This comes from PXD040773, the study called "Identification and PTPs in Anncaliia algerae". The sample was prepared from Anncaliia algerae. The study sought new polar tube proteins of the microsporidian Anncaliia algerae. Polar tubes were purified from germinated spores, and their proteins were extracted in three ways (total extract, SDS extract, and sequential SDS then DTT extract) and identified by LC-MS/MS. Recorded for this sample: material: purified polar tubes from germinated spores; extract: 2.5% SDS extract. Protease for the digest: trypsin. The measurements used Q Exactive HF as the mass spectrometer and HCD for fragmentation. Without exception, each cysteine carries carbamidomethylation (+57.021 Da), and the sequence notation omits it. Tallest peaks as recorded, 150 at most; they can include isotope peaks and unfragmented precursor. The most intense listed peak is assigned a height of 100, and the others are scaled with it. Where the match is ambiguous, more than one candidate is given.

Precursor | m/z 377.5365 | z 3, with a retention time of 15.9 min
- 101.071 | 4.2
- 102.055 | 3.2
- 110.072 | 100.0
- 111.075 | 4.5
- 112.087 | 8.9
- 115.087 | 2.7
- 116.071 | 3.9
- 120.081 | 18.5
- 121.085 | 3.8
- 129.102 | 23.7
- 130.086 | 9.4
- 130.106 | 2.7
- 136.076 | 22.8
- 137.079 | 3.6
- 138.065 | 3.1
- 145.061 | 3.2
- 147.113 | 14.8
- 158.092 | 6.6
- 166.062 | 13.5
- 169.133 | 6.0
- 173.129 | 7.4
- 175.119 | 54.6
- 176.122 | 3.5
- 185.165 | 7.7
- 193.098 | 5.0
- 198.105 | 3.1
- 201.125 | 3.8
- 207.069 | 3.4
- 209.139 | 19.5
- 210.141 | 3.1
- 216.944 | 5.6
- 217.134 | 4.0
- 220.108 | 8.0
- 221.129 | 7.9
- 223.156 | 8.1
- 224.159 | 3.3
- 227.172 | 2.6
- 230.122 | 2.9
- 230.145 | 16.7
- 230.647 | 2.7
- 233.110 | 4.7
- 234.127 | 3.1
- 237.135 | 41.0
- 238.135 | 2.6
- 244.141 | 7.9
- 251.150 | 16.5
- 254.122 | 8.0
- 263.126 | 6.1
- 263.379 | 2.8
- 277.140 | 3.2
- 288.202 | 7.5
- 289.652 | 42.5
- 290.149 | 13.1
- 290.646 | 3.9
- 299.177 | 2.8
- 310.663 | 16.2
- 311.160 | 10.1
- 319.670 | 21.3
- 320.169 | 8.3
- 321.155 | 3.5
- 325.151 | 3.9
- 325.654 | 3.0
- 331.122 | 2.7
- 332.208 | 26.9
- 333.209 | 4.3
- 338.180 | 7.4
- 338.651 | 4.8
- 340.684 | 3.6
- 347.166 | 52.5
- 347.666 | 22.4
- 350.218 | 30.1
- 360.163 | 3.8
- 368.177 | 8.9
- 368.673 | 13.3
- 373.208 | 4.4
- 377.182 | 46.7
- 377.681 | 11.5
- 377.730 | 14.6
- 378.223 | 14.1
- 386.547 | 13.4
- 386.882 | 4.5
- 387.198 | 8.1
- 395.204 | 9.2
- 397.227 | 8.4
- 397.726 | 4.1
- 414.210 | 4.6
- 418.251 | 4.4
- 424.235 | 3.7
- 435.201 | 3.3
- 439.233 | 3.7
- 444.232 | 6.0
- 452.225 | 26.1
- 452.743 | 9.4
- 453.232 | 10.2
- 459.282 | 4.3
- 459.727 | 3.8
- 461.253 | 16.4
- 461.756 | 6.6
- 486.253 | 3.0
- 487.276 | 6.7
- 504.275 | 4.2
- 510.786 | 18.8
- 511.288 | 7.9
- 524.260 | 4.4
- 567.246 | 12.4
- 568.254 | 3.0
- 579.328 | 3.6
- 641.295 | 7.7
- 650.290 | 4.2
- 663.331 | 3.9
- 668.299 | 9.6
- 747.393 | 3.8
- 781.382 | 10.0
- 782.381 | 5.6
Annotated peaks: 175.12 = y1+, 338.18 = y2+, 395.20 = y3+, 198.11 = y3++, 452.23 = y4+, 567.25 = y5+, 668.30 = y6+, 781.38 = y7+, 459.73 = y8++, 350.22 = b3+, 158.09 = y1-NH3+, 320.17 = y2-H2O+, 321.16 = y2-NH3+, 435.20 = y4-NH3+, 650.29 = y6-H2O+, 332.21 = b3-H2O+, 185.17 = a2+, 331.12 = internal TN(deam)GG, 110.07 = imm H, 112.09 = imm R-NH3, 136.08 = imm Y, 111.08 = imm H 13C, 137.08 = imm Y 13C, 176.12 = y1+ 13C, 333.21 = b3-H2O+ 13C, 453.23 = y4+ 13C, 568.25 = y5+ 13C, 782.38 = y7+ 13C
Suggested sequence: IVHLTN(deam)GGYR
Posterior probability: 99%
Modifications: deamidation on N6; Molecular formula: C50H79N15O15; Mass error: -0.3 ppm; Share of listed intensity explained: 33%; Bond coverage: 8 of 9; Organism: Anncaliia algerae